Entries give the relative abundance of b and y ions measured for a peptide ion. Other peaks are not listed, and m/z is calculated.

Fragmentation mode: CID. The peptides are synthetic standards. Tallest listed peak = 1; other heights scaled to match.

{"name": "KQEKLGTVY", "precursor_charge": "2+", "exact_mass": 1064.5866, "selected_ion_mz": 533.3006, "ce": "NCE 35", "data": {"182.081": [0.22, "y1"], "257.161": [0.09, "b2"], "257.653": [0.06, "b4++"], "281.150": [0.19, "y2"], "342.706": [0.06, "b6++"], "386.203": [0.28, "b3"], "393.229": [0.06, "b7++"], "439.219": [0.03, "y4"], "442.764": [0.72, "b8++"], "469.253": [0.19, "y8++"], "514.298": [0.22, "b4"], "552.303": [0.03, "y5"], "627.382": [0.22, "b5"], "680.398": [0.22, "y6"], "684.404": [0.16, "b6"], "785.452": [0.25, "b7"], "809.440": [0.72, "y7"], "884.520": [0.25, "b8"], "937.499": [1.00, "y8"]}}

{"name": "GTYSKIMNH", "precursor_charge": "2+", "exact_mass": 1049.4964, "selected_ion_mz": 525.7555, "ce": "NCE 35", "data": {"156.077": [0.21, "y1"], "159.076": [0.04, "b2"], "270.120": [0.19, "y2"], "322.140": [0.06, "b3"], "365.189": [0.06, "y6++"], "391.199": [0.07, "b7++"], "401.160": [0.25, "y3"], "409.172": [0.13, "b4"], "446.721": [1.00, "y7++"], "448.221": [0.04, "b8++"], "497.245": [0.14, "y8++"], "514.244": [0.51, "y4"], "537.267": [0.06, "b5"], "642.339": [0.26, "y5"], "650.351": [0.19, "b6"], "729.371": [0.54, "y6"], "781.391": [0.18, "b7"], "892.435": [0.18, "y7"], "895.434": [0.38, "b8"]}}

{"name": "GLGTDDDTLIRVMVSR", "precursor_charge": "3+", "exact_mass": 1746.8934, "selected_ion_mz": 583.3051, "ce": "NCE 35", "data": {"171.113": [0.02, "b2"], "329.182": [0.02, "b4"], "374.218": [0.02, "y6++"], "537.826": [0.04, "y9++"], "595.340": [0.02, "y10++"], "652.853": [0.06, "y11++"], "710.367": [0.17, "y12++"], "760.891": [0.10, "y13++"], "789.401": [1.00, "y14++"]}}

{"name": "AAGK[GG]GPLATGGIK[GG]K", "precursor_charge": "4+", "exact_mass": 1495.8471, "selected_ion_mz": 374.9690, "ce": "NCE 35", "data": {"130.422": [0.01, "y2+++"], "143.081": [0.17, "b2"], "147.113": [0.03, "y1"], "200.103": [0.02, "b3"], "221.624": [0.09, "b4++"], "239.813": [0.01, "y6+++"], "250.135": [0.04, "b5++"], "251.671": [0.02, "y3++"], "263.492": [0.03, "y7+++"], "280.182": [0.04, "y4++"], "298.661": [0.12, "b6++"], "301.187": [0.02, "y8+++"], "308.692": [0.10, "y5++"], "333.538": [0.28, "y9+++"], "352.545": [0.23, "y10+++"], "355.203": [0.23, "b7++"], "359.216": [0.39, "y6++"], "389.251": [0.17, "y2"], "390.722": [0.07, "b8++"], "394.735": [0.52, "y7++"], "433.258": [0.19, "y11+++"], "441.246": [0.03, "b9++"], "442.241": [0.13, "b4"], "450.921": [0.01, "b13+++"], "451.277": [0.17, "y8++"], "452.265": [1.00, "y12+++"], "469.756": [0.18, "b10++"], "475.944": [0.09, "y13+++"], "498.267": [0.04, "b11++"], "499.262": [0.11, "b5"], "499.803": [0.20, "y9++"], "502.335": [0.04, "y3"], "528.314": [0.15, "y10++"], "559.356": [0.09, "y4"], "596.315": [0.01, "b6"], "616.378": [0.18, "y5"], "649.383": [0.01, "y11++"], "709.399": [0.02, "b7"], "717.425": [0.06, "y6"], "788.462": [0.01, "y7"]}}

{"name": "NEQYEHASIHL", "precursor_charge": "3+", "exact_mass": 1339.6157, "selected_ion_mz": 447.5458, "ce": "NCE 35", "data": {"244.093": [0.12, "b2"], "269.161": [0.02, "y2"], "339.190": [0.05, "y6++"], "372.151": [0.04, "b3"], "401.162": [0.03, "b6++"], "403.711": [0.17, "y7++"], "436.680": [1.00, "b7++"], "469.277": [0.02, "y4"], "485.243": [0.35, "y8++"], "540.314": [0.37, "y5"], "549.272": [0.51, "y9++"], "605.268": [0.10, "b10++"], "613.794": [0.17, "y10++"]}}

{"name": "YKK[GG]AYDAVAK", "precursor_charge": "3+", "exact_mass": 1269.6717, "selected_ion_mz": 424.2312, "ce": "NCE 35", "data": {"147.113": [0.07, "y1"], "159.113": [0.02, "y3++"], "218.150": [0.12, "y2"], "252.145": [0.04, "y5++"], "267.655": [0.04, "b3++"], "292.166": [0.13, "b2"], "303.174": [0.37, "b4++"], "317.218": [0.19, "y3"], "333.676": [0.19, "y6++"], "369.195": [0.02, "y7++"], "384.706": [0.50, "b5++"], "388.255": [0.51, "y4"], "442.219": [0.45, "b6++"], "477.738": [0.15, "b7++"], "490.264": [0.37, "y8++"], "503.282": [1.00, "y5"], "527.272": [0.11, "b8++"], "534.303": [0.09, "b3"], "554.311": [0.21, "y9++"], "562.790": [0.07, "b9++"], "605.341": [0.24, "b4"], "666.346": [0.46, "y6"], "737.383": [0.06, "y7"], "768.404": [0.05, "b5"], "954.468": [0.01, "b7"]}}

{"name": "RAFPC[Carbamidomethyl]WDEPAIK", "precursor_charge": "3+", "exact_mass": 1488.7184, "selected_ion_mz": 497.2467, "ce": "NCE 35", "data": {"147.113": [0.03, "y1"], "214.647": [0.02, "y4++"], "228.146": [0.03, "b2"], "236.637": [0.03, "b4++"], "260.197": [0.02, "y2"], "279.168": [0.09, "y5++"], "316.652": [0.25, "b5++"], "331.234": [0.01, "y3"], "336.682": [0.03, "y6++"], "375.214": [0.26, "b3"], "409.692": [0.23, "b6++"], "428.287": [0.09, "y4"], "429.721": [0.33, "y7++"], "467.205": [0.13, "b7++"], "472.267": [0.04, "b4"], "509.737": [0.01, "y8++"], "531.727": [0.08, "b8++"], "557.329": [0.14, "y5"], "558.263": [0.11, "y9++"], "615.772": [0.04, "b10++"], "632.297": [0.49, "b5"], "672.356": [1.00, "y6"], "818.377": [0.03, "b6"], "858.436": [0.37, "y7"]}}